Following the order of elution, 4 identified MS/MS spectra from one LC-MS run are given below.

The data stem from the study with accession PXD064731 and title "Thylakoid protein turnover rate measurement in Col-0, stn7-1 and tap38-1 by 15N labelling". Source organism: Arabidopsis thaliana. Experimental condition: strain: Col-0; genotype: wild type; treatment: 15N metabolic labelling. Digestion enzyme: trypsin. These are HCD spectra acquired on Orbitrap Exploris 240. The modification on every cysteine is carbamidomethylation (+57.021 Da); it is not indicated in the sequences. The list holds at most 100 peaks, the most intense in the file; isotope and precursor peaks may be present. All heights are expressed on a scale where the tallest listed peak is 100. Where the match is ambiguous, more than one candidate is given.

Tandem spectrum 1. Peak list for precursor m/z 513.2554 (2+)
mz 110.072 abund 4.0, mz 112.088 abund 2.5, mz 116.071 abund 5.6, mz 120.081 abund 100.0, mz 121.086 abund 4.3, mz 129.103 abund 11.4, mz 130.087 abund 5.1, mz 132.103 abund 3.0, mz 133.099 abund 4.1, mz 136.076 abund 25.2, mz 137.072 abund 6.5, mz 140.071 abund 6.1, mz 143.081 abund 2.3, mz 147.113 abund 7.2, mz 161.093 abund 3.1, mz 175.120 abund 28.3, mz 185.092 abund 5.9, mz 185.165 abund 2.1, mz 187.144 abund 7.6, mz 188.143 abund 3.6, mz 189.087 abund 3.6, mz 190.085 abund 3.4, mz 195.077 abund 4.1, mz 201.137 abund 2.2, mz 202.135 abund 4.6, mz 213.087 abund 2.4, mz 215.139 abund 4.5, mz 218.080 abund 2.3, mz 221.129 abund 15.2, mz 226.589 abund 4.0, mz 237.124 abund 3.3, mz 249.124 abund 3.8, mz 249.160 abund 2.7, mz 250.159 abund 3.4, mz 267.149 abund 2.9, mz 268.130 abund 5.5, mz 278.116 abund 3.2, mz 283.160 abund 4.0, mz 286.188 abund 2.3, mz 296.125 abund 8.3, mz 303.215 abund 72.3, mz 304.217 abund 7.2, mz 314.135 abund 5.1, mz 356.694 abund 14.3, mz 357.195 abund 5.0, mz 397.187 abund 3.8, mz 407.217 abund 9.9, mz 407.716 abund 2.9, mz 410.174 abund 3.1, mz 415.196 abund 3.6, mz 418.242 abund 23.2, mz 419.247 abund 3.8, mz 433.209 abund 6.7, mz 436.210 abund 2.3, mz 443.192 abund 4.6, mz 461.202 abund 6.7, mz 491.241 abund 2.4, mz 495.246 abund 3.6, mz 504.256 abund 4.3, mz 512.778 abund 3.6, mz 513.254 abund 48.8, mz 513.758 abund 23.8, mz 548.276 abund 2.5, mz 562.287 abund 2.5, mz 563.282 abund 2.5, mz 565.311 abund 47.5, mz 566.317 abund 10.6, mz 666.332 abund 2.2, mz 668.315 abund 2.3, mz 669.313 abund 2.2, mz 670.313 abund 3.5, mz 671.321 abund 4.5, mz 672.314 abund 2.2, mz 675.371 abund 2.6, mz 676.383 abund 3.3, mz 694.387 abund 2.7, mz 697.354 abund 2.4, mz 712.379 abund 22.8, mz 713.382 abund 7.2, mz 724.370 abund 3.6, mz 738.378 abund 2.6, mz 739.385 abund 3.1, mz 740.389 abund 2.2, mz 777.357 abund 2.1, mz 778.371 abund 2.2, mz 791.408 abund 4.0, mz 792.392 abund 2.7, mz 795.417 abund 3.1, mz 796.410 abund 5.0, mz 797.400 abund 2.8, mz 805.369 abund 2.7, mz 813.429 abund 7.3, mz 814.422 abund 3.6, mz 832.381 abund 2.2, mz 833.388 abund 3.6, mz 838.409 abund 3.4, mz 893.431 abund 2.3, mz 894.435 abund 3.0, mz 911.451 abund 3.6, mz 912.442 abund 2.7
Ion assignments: y1+ = 175.120 | y2+ = 303.215 | y3+ = 418.242 | y4+ = 565.311 | y4++ = 283.160 | y5+ = 712.379 | y5++ = 356.694 | y6+ = 813.429 | y6++ = 407.217 | b2+ = 213.087 | b3+ = 314.135 | b4+ = 461.202 | y2-NH3+ = 286.188 | y6-H2O+ = 795.417 | b2-H2O+ = 195.077 | b3-H2O+ = 296.125 | b4-H2O+ = 443.192 | b7-H2O+ = 833.388 | a2+ = 185.092 | a4+ = 433.209 | precursor-H2O++ = 504.256 | precursor++ = 513.254 | internal-TF-CO = 221.129 | internal-TF = 249.124 | internal-FFD = 410.174 | immonium R-NH3 = 112.088 | immonium F = 120.081 | y2+ iso1 = 304.217 | y5++ iso1 = 357.195 | y6++ iso1 = 407.716 | y3+ iso1 = 419.247 | precursor++ iso1 = 513.758 | y4+ iso1 = 566.317 | y5+ iso1 = 713.382
Putative peptide: [Gln->pyro-Glu]-QTTFFDKR
Conf.: 99%
PTMs: cyclisation to pyroglutamate on the N-terminus
Precursor error: -1.5 ppm
From protein: NAD(P)H-quinone oxidoreductase subunit 5, chloroplastic (ndhF, P56752)
Stretches of unproven order: Q1-T2

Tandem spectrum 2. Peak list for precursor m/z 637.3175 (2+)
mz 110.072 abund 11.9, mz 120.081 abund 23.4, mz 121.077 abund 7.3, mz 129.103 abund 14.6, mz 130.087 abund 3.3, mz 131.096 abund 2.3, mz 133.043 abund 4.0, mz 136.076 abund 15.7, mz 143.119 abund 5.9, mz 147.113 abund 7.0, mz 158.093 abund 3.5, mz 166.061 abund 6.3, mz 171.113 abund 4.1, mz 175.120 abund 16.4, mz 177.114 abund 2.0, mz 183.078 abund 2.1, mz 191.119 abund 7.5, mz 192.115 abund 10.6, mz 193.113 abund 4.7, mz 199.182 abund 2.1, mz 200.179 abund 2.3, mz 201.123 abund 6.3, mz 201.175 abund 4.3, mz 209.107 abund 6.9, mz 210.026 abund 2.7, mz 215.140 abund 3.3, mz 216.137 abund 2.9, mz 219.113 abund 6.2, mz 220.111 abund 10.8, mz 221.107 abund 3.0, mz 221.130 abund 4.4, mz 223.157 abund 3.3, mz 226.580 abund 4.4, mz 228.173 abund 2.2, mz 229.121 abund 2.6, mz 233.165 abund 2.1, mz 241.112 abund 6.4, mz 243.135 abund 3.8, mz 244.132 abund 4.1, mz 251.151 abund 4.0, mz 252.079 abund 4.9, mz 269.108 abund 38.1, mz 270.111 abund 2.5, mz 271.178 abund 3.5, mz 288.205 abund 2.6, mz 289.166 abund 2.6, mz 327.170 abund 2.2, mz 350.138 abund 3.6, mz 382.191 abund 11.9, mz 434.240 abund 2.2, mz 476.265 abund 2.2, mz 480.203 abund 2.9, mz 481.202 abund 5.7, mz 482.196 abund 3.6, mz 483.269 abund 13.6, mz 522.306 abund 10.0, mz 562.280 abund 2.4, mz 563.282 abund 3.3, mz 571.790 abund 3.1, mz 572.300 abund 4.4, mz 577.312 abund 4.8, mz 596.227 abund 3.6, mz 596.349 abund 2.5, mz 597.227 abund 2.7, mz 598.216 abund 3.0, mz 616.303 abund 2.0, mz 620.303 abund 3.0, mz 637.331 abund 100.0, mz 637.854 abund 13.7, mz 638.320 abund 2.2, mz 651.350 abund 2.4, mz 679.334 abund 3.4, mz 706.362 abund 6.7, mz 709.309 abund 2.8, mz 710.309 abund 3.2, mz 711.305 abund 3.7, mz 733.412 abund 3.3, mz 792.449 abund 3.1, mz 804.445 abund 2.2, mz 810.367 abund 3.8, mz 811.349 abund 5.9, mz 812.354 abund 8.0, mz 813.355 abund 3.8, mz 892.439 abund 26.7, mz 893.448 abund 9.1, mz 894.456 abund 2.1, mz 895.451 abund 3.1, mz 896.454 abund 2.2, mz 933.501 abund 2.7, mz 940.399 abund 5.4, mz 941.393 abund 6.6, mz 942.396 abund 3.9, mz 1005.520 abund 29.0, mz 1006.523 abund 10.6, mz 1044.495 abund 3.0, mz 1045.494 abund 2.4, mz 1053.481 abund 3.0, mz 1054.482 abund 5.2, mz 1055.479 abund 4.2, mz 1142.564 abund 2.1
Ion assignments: y1+ = 175.120 | y4+ = 476.265 | y5+ = 577.312 | y5++ = 289.166 | y6+ = 706.362 | y7+ = 892.439 | y8+ = 1005.520 | y9+ = 1142.564 | y9++ = 571.790 | b2+ = 269.108 | b3+ = 382.191 | y1-NH3+ = 158.093 | y9-NH3++ = 563.282 | a2+ = 241.112 | immonium H = 110.072 | b2+ iso1 = 270.111 | y7+ iso1 = 893.448 | y7+ iso2 = 894.456 | y8+ iso1 = 1006.523
Putative peptide: MHLWETGIMR
Conf.: 98%
PTMs: none
Precursor error: +7.6 ppm
Stretches of unproven order: G7-M9
Apparently also in the isolation window: DLLEAHIPPGGR, 2+, precursor 637.85. Ions: y5+ = 483.269 | y6+ = 596.349 | y7+ = 733.412 | y8+ = 804.445

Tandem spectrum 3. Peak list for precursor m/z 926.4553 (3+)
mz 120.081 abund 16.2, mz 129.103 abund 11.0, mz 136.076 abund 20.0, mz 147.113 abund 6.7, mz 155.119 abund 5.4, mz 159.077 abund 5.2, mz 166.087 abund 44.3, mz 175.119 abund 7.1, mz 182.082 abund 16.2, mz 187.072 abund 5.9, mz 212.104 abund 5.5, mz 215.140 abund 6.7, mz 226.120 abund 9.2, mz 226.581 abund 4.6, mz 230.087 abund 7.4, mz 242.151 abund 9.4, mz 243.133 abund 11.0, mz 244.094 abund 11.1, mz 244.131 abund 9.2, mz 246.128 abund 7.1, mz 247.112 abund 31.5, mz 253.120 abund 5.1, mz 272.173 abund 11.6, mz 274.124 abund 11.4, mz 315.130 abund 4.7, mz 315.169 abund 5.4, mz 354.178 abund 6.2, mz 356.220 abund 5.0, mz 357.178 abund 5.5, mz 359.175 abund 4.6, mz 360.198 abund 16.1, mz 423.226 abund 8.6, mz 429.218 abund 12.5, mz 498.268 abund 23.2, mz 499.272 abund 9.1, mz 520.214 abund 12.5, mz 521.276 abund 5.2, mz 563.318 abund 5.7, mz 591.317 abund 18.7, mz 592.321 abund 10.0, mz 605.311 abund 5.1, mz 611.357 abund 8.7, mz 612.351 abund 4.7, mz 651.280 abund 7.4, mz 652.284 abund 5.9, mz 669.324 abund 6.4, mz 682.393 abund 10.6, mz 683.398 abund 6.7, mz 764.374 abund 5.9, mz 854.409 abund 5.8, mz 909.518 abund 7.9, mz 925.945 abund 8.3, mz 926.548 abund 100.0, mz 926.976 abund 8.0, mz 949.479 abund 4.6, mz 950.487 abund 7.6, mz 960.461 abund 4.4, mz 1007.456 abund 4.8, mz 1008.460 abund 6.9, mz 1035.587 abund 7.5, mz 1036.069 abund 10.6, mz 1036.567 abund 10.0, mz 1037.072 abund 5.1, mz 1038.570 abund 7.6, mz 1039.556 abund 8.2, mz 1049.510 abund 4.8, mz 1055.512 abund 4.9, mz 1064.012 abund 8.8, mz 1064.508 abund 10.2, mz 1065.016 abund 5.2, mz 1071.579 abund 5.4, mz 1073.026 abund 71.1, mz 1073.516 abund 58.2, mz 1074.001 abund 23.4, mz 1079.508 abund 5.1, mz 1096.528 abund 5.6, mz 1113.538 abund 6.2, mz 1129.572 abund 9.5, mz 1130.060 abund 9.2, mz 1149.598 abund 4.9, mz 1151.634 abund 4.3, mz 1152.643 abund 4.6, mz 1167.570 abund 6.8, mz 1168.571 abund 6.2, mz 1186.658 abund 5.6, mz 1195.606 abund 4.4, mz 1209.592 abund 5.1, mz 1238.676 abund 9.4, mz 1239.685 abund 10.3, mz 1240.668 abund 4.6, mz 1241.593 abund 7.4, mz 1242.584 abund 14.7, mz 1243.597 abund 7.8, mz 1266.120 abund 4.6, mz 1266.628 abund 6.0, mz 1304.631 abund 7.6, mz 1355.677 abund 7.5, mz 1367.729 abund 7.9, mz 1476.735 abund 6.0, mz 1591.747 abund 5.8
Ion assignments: y1+ = 147.113 | y3+ = 423.226 | y7+ = 854.409 | y9+ = 1096.528 | y10+ = 1167.570 | y11+ = 1304.631 | y13+ = 1476.735 | y14+ = 1591.747 | y17++ = 960.461 | y19++ = 1073.026 | y20++ = 1129.572 | y21++ = 1209.592 | y22++ = 1266.120 | b2+ = 247.112 | b3+ = 360.198 | y1-H2O+ = 129.103 | y8-H2O+ = 949.479 | y8-NH3+ = 950.487 | y9-NH3+ = 1079.508 | y19-H2O++ = 1064.012 | b22-H2O++ = 1242.584 | internal-PQQ = 354.178 | internal-PQQTVD = 669.324 | immonium F = 120.081 | y19-H2O++ iso1 = 1064.508 | y19-H2O++ iso2 = 1065.016 | y10+ iso1 = 1168.571 | y22++ iso1 = 1266.628
Putative peptide: VM[Oxidation]LCIPQQTVDTAHAEICGTIFEK
Conf.: 99%
PTMs: oxidation on M2
Precursor error: +7.4 ppm
Stretches of unproven order: V1-M2, P6-Q7, Q8-V10, T12-A13, E16-I17, C18-I21, F22-E23

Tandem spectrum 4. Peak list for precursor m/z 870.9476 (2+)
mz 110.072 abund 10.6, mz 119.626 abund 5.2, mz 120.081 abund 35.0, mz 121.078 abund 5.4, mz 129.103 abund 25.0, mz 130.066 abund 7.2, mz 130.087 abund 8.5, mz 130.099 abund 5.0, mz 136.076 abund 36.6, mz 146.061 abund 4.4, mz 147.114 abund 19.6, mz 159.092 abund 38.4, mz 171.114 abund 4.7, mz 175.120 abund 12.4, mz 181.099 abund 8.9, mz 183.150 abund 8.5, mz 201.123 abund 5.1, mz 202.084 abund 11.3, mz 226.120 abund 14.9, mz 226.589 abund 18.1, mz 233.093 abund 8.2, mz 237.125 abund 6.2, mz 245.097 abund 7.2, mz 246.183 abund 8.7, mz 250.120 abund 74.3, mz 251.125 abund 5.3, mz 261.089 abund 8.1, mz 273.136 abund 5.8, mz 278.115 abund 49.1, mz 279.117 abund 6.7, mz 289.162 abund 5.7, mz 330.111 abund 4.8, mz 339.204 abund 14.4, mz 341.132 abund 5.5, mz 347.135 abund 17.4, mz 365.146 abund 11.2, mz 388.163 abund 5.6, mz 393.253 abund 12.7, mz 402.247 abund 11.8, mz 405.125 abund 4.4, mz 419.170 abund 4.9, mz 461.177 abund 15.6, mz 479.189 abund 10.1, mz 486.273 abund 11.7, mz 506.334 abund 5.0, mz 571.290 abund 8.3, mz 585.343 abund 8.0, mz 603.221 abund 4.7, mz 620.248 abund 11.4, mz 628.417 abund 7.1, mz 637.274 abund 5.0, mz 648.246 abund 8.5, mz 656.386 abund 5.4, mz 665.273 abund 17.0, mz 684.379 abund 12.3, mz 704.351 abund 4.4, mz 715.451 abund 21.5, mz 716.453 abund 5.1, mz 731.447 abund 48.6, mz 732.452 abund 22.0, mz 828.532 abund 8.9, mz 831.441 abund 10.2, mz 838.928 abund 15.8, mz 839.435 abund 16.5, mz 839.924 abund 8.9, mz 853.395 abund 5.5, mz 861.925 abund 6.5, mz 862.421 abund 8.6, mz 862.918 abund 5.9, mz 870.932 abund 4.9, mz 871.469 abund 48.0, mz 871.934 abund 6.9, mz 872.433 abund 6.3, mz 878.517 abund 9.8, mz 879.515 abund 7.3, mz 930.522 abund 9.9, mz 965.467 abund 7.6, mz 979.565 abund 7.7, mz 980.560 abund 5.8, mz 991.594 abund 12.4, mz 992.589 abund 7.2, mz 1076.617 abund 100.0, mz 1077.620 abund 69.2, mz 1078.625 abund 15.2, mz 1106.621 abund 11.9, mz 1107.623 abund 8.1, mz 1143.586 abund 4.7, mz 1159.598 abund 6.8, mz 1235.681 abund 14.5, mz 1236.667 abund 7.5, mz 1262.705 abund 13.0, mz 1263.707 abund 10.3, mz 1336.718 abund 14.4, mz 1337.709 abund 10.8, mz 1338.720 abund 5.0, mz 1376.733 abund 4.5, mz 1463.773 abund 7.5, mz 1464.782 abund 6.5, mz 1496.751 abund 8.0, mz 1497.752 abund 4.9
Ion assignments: y1+ = 147.114 | y2+ = 246.183 | y3+ = 393.253 | y4+ = 506.334 | y6+ = 731.447 | y7+ = 878.517 | y8+ = 979.565 | y9+ = 1076.617 | y10+ = 1262.705 | y11+ = 1376.733 | y12+ = 1463.773 | b2+ = 278.115 | b3+ = 365.146 | b4+ = 479.189 | b5+ = 665.273 | y1-H2O+ = 129.103 | y1-NH3+ = 130.087 | b2-NH3+ = 261.089 | b3-H2O+ = 347.135 | b4-H2O+ = 461.177 | b5-NH3+ = 648.246 | a2+ = 250.120 | a5+ = 637.274 | precursor-H2O++ = 861.925 | precursor-NH3++ = 862.421 | internal-SN = 202.084 | internal-PQ = 226.120 | internal-PQI = 339.204 | internal-SNW = 388.163 | internal-FPQI = 486.273 | internal-PTFPQ = 571.290 | internal-PQIFV = 585.343 | immonium F = 120.081 | immonium Y = 136.076 | immonium W = 159.092 | a2+ iso1 = 251.125 | b2+ iso1 = 279.117 | y6+ iso1 = 732.452 | precursor-NH3++ iso1 = 862.918 | y7+ iso1 = 879.515 | y9+ iso1 = 1077.620 | y9+ iso2 = 1078.625 | y10+ iso1 = 1263.707 | y12+ iso1 = 1464.782
Putative peptide: NYSNWPTFPQIFVK
Conf.: 99%
PTMs: none
Precursor error: +7.8 ppm
Stretches of unproven order: N1-Y2, P9-Q10
Apparently also in the isolation window: M[Oxidation]PCTEDYLSLILNR, 2+, precursor 870.92. Ions: y1+ = 175.120 | b2+ = 245.097 | y2+ = 289.162 | y3+ = 402.247 | b3+ = 405.125 | y5+ = 628.417 | y6+ = 715.451 | y7+ = 828.532 | y8+ = 991.594 | y9+ = 1106.621 | y11+ = 1336.718 | y12+ = 1496.751